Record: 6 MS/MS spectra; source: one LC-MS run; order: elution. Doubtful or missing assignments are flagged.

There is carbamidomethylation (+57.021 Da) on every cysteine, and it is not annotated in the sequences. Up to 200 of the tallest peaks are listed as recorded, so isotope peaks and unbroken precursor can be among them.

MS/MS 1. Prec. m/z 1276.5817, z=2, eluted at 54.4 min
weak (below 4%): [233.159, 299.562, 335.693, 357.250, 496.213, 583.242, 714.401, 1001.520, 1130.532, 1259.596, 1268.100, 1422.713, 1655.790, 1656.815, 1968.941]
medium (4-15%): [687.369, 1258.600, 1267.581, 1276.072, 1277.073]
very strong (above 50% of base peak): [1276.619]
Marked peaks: b4 (496.213) | b5 (583.242) | p-NH3 2+ (1267.581) | y15 (1655.790) | y18 (1968.941)
Peptide: HTEQSPTDAYGVINFQGGSHSYR picked at isotope +1 [low]

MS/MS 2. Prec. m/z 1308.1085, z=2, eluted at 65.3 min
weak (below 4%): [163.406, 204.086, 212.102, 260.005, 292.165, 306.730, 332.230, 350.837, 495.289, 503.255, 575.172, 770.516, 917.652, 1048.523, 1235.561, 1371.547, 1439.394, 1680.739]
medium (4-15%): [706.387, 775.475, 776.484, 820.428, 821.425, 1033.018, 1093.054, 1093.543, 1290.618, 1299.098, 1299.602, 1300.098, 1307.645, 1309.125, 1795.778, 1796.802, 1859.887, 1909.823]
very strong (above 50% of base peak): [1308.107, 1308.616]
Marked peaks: no ion series assigned
Peptide: no reliable match

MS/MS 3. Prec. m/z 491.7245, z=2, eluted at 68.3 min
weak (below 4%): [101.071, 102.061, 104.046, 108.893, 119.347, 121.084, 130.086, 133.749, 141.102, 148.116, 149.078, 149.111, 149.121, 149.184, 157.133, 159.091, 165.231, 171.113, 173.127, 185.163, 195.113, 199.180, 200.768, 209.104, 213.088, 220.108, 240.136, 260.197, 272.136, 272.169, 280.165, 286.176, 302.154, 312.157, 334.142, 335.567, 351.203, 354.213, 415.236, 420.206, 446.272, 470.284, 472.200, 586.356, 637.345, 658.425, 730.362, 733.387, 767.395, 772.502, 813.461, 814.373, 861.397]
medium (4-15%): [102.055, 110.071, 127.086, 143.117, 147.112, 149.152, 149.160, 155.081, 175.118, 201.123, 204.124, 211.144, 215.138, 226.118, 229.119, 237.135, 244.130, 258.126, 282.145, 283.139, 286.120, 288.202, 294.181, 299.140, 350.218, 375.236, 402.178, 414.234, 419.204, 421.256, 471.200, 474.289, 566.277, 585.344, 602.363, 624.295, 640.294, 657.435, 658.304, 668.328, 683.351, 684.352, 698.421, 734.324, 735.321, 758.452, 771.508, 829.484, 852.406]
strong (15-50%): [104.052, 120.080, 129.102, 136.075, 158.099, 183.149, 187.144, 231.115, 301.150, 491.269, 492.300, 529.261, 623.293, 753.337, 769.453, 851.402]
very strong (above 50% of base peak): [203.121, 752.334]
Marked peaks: immonium E (102.055) | immonium M (104.052) | immonium F (120.080) | immonium F M+1 (121.084) | y1 (175.118) | int VE-CO (201.123) | a2 (203.121) | a2 M+1 (204.124) | int VE (229.119) | b2 (231.115) | y2 (272.136) | int EGF (334.142) | y3-NH3 (402.178) | y3 (419.204) | y3 M+1 (420.206) | y4 (566.277) | y5 (623.293) | y5 M+1 (624.295) | y6-H2O (734.324) | y6-H2O M+1 (735.321) | y6 (752.334) | y6 M+1 (753.337) | y7 (851.402) | y7 M+1 (852.406)
Peptide: MVEGFFD[Dehydrated]R [fairly high]
Formula: C45H63N11O12S | Theoretical neutral mass: 981.4378 Da | Matched intensity: 44% | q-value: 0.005 | Residues the ladder does not order: none

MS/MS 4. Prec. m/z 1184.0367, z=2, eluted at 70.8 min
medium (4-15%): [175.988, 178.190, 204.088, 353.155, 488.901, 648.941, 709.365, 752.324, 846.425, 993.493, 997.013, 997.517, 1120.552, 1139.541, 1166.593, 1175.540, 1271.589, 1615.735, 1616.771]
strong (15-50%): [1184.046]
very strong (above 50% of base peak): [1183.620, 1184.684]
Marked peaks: int TNH (353.155) | b7 (709.365) | y6 (752.324) | b8 (846.425) | b9 (993.493) | b10-NH3 (1139.541) | p-NH3 2+ (1175.540) | p 2+ (1184.046) | b11 (1271.589) | b14 (1615.735)
Peptide: GVSLTNHHFYDESKPFTCLD [fairly high]
Formula: C105H151N27O34S | Theoretical neutral mass: 2366.0637 Da | Matched intensity: 30% | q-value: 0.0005 | Peptide ends: one end was not made by the enzyme | Residues the ladder does not order: G1-H7, Y10-D11, E12-K14, P15-D20

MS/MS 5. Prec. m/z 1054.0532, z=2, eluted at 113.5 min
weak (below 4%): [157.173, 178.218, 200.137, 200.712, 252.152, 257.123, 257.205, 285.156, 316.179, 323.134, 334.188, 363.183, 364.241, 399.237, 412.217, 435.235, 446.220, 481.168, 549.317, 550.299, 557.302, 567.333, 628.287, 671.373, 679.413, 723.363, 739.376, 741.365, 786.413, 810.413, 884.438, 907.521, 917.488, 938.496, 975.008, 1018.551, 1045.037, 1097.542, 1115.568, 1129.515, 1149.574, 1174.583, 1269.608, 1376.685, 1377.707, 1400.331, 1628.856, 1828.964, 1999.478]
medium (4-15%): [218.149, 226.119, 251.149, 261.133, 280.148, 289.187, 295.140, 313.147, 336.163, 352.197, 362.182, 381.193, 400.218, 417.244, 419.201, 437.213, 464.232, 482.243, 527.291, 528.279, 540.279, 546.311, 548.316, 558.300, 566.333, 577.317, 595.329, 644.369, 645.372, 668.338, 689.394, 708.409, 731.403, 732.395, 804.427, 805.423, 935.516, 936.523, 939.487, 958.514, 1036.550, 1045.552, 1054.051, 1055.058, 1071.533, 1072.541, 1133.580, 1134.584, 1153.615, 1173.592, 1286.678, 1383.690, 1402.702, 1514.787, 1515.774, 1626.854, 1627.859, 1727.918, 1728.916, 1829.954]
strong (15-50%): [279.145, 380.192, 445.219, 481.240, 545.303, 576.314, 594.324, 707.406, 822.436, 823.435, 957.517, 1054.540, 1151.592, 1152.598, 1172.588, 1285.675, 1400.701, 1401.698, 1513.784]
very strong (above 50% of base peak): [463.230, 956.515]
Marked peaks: y2-H2O (200.137) | y2 (218.149) | int PQ (226.119) | a2 (251.149) | a2 M+1 (252.152) | int QQ (257.123) | b2-H2O (261.133) | b2 (279.145) | b2 M+1 (280.148) | y3 (289.187) | a3 (352.197) | b3-H2O (362.182) | b3-H2O M+1 (363.183) | b3 (380.192) | b3 M+1 (381.193) | y4-H2O (399.237) | y4-NH3 (400.218) | int PQSV (412.217) | y4 (417.244) | b4-H2O (463.230) | b4-H2O M+1 (464.232) | b4 (481.240) | b4 M+1 (482.243) | y5-NH3 (528.279) | int PQSVQ (540.279) | y5 (545.303) | y5 M+1 (546.311) | a5 (566.333) | a5 M+1 (567.333) | b5-H2O (576.314) | b5-H2O M+1 (577.317) | b5 (594.324) | b5 M+1 (595.329) | y6 (644.369) | y6 M+1 (645.372) | int PQSVQQ (668.338) | a6 (679.413) | b6-H2O (689.394) | b6 (707.406) | b6 M+1 (708.409) | b13-H2O 2+ (723.363) | y7 (731.403) | b7-H2O (804.427) | b7-H2O M+1 (805.423) | b7 (822.436) | b7 M+1 (823.435) | a8 (907.521) | b8 (935.516) | b8 M+1 (936.523) | y9-H2O (938.496) | y9-NH3 (939.487) | y9 (956.515) | y9 M+1 (957.517) | y9 M+2 (958.514) | y18-NH3 2+ (975.008) | b9-H2O (1018.551) | p-H2O 2+ (1045.037) | p 2+ (1054.051) | y10 (1071.533) | y10 M+1 (1072.541) | b10-H2O (1133.580) | b10-H2O M+1 (1134.584) | b10 (1151.592) | b10 M+1 (1152.598) | y11 (1172.588) | y11 M+1 (1173.592) | y12 (1285.675) | y12 M+1 (1286.678) | y13 (1400.701) | y13 M+1 (1401.698) | y13 M+2 (1402.702) | y14 (1513.784) | y14 M+1 (1514.787) | y15 (1626.854) | y15 M+1 (1627.859) | y15 M+2 (1628.856) | y16 (1727.918) | y16 M+1 (1728.916) | y17 (1828.964) | y17 M+1 (1829.954)
Peptide: [Formyl]-LHTTLLDITDPQSVQQAAK [fairly high]
Formula: C91H151N25O32 | Theoretical neutral mass: 2106.0957 Da | Matched intensity: 82% | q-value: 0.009 | Residues the ladder does not order: L1-H2, P11-Q12, A18-K19

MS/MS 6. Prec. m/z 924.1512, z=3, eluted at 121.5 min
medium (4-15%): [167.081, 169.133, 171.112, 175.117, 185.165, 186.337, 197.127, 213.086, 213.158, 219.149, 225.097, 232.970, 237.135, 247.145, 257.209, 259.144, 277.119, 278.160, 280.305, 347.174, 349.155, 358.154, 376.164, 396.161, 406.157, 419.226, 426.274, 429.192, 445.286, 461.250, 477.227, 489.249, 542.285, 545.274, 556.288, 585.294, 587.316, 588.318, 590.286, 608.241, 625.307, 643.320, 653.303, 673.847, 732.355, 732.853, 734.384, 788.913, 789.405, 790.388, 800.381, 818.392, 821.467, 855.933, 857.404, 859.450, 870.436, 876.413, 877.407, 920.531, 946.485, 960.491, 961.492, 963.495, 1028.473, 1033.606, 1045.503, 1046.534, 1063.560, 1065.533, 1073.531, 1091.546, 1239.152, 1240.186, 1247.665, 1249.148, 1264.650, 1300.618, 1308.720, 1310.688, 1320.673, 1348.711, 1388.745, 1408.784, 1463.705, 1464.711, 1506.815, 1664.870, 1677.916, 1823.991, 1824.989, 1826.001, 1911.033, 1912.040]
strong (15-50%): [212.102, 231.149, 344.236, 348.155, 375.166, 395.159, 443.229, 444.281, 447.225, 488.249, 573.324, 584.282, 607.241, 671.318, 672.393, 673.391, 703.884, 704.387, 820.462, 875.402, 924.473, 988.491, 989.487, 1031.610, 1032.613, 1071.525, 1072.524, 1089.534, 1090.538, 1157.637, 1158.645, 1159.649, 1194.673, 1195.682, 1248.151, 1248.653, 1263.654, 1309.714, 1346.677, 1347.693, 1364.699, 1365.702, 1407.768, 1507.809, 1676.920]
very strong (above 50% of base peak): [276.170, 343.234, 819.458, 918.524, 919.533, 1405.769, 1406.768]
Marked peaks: int PV-CO (169.133) | int GL (171.112) | int IV-CO (185.165) | int PV (197.127) | int PN[Deamidated] (213.086) | int IV (213.158) | int VF-CO (219.149) | int HS (225.097) | int VH (237.135) | int VF (247.145) | b2-NH3 (259.144) | b2 (276.170) | y5-H2O 2+ (278.160) | y3 (343.234) | y3 M+1 (344.236) | int PSY (348.155) | int PSY M+1 (349.155) | int FGLT (419.226) | y4-H2O (426.274) | int HSFG (429.192) | b4-NH3 (443.229) | y4 (444.281) | y4 M+1 (445.286) | int PSYV (447.225) | y5-NH3 (556.288) | y5 (573.324) | int PSYVH (584.282) | int PSYVHS (671.318) | y6 (672.393) | y6 M+1 (673.391) | b12-H2O 2+ (673.847) | y12 2+ (703.884) | y12 2+ M+1 (704.387) | y7 (819.458) | y7 M+1 (820.462) | y7 M+2 (821.467) | b7 (859.450) | b15 2+ (870.436) | y8 (918.524) | y8 M+1 (919.533) | y8 M+2 (920.531) | b8 (946.485) | y9 (1031.610) | y9 M+1 (1032.613) | y10 (1194.673) | y10 M+1 (1195.682) | y22-H2O 2+ (1239.152) | y22 2+ (1248.151) | y22 2+ M+1 (1248.653) | y22 2+ M+2 (1249.148) | b11 (1263.654) | b11 M+1 (1264.650) | y11 (1309.714) | b12-H2O (1346.677) | b12-NH3 (1347.693) | b12 (1364.699) | b12 M+1 (1365.702) | y12-H2O (1388.745) | y12 (1406.768) | y12 M+1 (1407.768) | y13 (1507.809) | y17 (1912.040)
Peptide: FKPSYVHSFGLTPN[Deamidated]YIVFVETPVK [fairly high]
Formula: C135H196N28O35 | Theoretical neutral mass: 2769.4418 Da | Matched intensity: 55% | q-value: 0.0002 | Residues the ladder does not order: F1-K2, P3-H7, F9-L11, P22-K24

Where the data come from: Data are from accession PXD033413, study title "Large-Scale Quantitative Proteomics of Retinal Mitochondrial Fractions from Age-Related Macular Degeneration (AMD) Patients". Sampled organism(s): Homo sapiens. Proteins were digested with trypsin. The experiment used Orbitrap Fusion Lumos as its mass spectrometer.